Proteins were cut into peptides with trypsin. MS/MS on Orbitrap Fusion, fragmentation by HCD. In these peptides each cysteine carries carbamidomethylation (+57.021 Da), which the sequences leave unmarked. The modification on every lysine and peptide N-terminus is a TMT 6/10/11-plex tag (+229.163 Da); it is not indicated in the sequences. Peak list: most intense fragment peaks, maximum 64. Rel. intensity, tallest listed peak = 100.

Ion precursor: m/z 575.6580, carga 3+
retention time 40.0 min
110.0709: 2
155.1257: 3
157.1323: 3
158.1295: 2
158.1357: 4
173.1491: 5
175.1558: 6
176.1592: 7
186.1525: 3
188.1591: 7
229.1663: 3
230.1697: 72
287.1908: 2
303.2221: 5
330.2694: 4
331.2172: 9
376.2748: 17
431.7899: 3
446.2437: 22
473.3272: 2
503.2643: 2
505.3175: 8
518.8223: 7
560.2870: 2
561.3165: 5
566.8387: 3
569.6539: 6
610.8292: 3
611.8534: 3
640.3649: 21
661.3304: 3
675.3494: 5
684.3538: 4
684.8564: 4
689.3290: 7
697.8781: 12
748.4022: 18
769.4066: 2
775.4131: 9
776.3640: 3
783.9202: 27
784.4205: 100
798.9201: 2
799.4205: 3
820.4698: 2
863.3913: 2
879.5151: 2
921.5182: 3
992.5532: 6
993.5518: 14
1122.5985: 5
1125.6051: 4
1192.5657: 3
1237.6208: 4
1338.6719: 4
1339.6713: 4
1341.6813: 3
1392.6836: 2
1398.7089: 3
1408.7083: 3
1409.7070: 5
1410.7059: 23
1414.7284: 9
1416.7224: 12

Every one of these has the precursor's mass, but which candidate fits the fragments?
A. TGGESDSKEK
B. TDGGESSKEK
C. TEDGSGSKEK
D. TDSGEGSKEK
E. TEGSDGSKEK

Choice B (TDGGESSKEK). b and y ions with a match: 10 for A, 16 for B, 9 for C, 11 for D and 10 for E.

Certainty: 0.99
Fragment matches:
- whole tag, 230.1697
- a1, 303.2221
- b1, 331.2172
- y1, 376.2748
- y3²⁺, 431.7899
- b2, 446.2437
- b3, 503.2643
- y2, 505.3175
- y5²⁺, 518.8223
- b4, 560.2870
- prec-H2O³⁺, 569.6539
- b8²⁺, 610.8292
- y7²⁺, 611.8534
- y8²⁺, 640.3649
- a5, 661.3304
- b9²⁺, 675.3494
- b5, 689.3290
- y9²⁺, 697.8781
- b6, 776.3640
- b7, 863.3913